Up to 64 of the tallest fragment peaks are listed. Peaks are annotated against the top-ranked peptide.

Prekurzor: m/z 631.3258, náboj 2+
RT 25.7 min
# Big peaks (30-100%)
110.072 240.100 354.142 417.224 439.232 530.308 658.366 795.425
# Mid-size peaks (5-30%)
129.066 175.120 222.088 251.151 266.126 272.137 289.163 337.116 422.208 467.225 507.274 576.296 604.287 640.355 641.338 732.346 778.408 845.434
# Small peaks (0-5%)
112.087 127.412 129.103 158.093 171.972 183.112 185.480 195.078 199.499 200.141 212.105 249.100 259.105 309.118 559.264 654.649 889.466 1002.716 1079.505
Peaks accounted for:
y1 175.120
y2 289.163
y3 417.224
y4 530.308
y5 658.366
y6 795.425
b2 240.100
b3 354.142
b4 467.225
b5 604.287
b6 732.346
b7 845.434
y1-17 158.093
y2-17 272.137
y5-17 641.338
b2-18 222.088
b3-17 337.116
a2 212.105
a4 439.232
a5 576.296
int(IH) 251.151
int(HQ) 266.126
int(HQLQ) 507.274
imm(H) 110.072
imm(R-17) 112.087
Assignment: [-17.0265]-QQNIHQLQNR (99%)
Molecular formula: C52H84N20O17; Share of listed intensity explained: 89%; Bond coverage: 8 of 9; Taxon: Homo sapiens; Residues whose order the peaks leave open: Q1-Q2

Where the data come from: In terms of species, the sample is from Homo sapiens. Fragmentation = HCD.